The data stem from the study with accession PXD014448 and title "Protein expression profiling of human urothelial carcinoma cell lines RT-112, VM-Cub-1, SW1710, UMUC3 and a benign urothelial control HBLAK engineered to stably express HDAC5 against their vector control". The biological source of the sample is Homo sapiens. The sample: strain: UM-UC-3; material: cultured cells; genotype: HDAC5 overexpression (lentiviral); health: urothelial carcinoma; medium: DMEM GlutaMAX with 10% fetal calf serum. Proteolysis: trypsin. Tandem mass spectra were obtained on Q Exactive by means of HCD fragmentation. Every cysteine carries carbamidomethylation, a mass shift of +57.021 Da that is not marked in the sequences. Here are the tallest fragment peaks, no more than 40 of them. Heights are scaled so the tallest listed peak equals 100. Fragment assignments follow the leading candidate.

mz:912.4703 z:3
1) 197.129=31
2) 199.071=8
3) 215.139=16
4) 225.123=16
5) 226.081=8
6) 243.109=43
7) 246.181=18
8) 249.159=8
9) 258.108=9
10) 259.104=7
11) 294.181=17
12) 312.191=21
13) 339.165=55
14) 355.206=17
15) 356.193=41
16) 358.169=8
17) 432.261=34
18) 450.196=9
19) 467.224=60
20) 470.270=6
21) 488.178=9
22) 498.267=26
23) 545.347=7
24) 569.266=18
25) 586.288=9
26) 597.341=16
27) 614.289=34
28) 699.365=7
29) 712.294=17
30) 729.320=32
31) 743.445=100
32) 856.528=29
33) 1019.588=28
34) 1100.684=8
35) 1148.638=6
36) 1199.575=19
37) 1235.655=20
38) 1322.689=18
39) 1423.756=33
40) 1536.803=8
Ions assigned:
m/z 246.181: y2
m/z 432.261: y3
m/z 545.347: y4
m/z 743.445: y6
m/z 856.528: y7
m/z 1019.588: y8
m/z 1148.638: y9
m/z 1235.655: y10
m/z 1322.689: y11
m/z 1423.756: y12
m/z 225.123: b2
m/z 339.165: b3
m/z 467.224: b4
m/z 614.289: b5
m/z 729.320: b6
m/z 1199.575: b11
m/z 450.196: b4-NH3
m/z 712.294: b6-NH3
m/z 197.129: a2
m/z 215.139: internal IT
m/z 243.109: internal NQ
m/z 259.104: internal SGN
m/z 294.181: internal LPT-H2O
m/z 312.191: internal LPT
m/z 356.193: internal INQ
m/z 358.169: internal SGNV
m/z 498.267: internal PTLW
m/z 597.341: internal PTLWV
Sequences that fit:
* [Gln->pyro-Glu]-QINQFDLSGNVITSSEYLPTLWVK - firm
Modified residues: cyclisation to pyroglutamate on the N-terminus | Chemical formula: C126H191N29O39 | Bonds covered: 16 of 23 | Precursor neutral mass: 2734.389 Da | Stretches of unproven order: Q1-I2, L7-V11, P19-T20, V23-K24